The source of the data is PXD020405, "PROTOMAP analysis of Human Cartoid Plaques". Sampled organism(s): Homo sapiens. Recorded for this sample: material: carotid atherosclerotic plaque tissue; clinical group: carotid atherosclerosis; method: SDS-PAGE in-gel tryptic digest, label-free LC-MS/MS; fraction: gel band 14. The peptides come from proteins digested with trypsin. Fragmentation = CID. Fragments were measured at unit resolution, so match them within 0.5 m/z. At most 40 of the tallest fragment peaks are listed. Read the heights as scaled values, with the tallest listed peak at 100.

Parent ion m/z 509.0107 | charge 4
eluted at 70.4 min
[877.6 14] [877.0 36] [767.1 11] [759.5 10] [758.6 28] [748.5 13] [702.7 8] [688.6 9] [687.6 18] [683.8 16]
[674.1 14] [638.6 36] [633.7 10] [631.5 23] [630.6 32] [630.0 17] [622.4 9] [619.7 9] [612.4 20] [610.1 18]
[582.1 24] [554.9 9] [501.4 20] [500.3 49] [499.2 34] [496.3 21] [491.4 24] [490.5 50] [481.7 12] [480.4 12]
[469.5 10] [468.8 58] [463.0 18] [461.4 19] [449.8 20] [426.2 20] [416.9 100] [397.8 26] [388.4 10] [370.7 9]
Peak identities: {"y3+": 388.4, "b10+++ or y10+++": 426.2, "b11+++": 468.8, "b4+": 500.3, "b9++": 582.1, "b5-NH3+ or y5-H2O+": 612.4, "y5+": 630.6, "y10++ or b10++": 638.6, "b11++": 702.7, "b12++": 767.1}
Best hit: [Carbamidomethyl]-AQKDEEKM[Oxidation]EIQEIQLK (15%); or AQKD[Carbamidomethyl]EEKM[Oxidation]EIQEIQLK (15%); or AQKDEEKM[Oxidation]E[Carbamidomethyl]IQEIQLK (15%); or AQKDE[Carbamidomethyl]EKM[Oxidation]EIQEIQLK (10%)
The site of the modification is ambiguous.
Precursor neutral mass: 2032.014 Da